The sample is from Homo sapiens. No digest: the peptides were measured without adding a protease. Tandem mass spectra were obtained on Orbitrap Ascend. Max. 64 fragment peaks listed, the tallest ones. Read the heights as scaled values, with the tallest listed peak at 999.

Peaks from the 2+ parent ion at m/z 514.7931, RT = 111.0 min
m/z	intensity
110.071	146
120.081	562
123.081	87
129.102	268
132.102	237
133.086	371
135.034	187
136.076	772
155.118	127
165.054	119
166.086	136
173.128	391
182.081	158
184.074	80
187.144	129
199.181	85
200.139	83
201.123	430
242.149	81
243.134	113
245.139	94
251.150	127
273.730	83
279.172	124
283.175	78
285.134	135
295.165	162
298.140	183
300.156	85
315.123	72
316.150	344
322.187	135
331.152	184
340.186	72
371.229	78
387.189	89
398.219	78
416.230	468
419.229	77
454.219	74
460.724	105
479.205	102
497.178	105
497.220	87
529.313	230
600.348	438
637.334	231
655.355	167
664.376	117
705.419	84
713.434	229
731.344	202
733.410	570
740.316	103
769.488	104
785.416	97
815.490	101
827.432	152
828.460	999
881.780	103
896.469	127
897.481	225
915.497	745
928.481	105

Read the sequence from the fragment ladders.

The precursor ion at m/z 514.7931 carries charge 2+, so its neutral mass is 1027.572 Da.

Reading from the C-terminal end, the y series starts at water plus a proton (19.018):
y1 132.102: +113.084 = L/I
y2 279.172: +147.070 = F
y3 416.230: +137.058 = H
y4 529.313: +113.083 = L/I
y5 600.348: +71.035 = A
y6 713.434: +113.086 = L/I
y7 828.460: +115.026 = D
y8 915.497: +87.037 = S
Delta mass, final y ion to intact peptide (MH+): 113.08 = L/I

From a start of one proton (1.007), the b ions read from the N-terminal end:
b2 201.123: +200.116 = a gap consistent with L/I + S, or T + V
b3 316.150: +115.027 = D
b? 897.481: +581.331 = unidentified residues
The gap from the last b ion to the whole peptide (MH+, less water) is 113.09, which corresponds to L/I

The peptide assignment is LSDLALHFL, for which the calculated mass is 1027.570 Da. The ladders do not distinguish L from I.

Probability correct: 0.99
Interpreted peaks: y1+ = 132.102; y2+ = 279.172; y3+ = 416.230; y4+ = 529.313; y5+ = 600.348; y6+ = 713.434; y7+ = 828.460; y8+ = 915.497; b2+ = 201.123; b3+ = 316.150; b8+ = 897.481; y3-H2O+ = 398.219; b3-H2O+ = 298.140; a2+ = 173.128; internal-LH = 251.150; internal-HF = 285.134; internal-DLA = 300.156; internal-ALH = 322.187; internal-SDLA = 387.189; immonium H = 110.071; immonium F = 120.081